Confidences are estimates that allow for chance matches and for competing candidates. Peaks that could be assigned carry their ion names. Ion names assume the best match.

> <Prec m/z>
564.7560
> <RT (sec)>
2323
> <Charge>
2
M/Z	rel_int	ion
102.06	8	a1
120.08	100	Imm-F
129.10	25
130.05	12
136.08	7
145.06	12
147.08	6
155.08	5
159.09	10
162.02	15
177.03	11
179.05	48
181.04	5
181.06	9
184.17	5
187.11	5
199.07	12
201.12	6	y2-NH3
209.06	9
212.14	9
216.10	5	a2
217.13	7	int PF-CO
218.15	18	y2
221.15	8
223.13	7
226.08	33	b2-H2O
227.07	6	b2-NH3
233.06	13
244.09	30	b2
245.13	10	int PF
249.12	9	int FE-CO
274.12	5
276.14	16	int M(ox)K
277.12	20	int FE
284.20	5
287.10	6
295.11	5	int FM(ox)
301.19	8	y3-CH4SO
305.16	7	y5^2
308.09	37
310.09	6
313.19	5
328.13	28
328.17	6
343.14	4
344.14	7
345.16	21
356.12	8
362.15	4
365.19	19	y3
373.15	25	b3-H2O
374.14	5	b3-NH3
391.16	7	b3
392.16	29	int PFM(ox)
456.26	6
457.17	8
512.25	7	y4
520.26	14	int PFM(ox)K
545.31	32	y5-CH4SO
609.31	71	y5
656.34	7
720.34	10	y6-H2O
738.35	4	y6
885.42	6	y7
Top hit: ENFEPFM(ox)KA [99%]
Mods: oxidation on M7
Monoisotopic mass: 1127.4957 Da
Error: +1.5 ppm
Matched intensity: 57%
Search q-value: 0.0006
Protein: Fatty acid-binding protein, liver (Fabp1, P12710)
Measured neutral mass: 1127.497 Da
Residues whose order the peaks leave open: E1-N2, K8-A9

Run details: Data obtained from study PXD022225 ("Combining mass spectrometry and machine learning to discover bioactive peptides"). The sample derives from Mus musculus. No digest: the peptides were measured without adding a protease. Acquired with HCD fragmentation.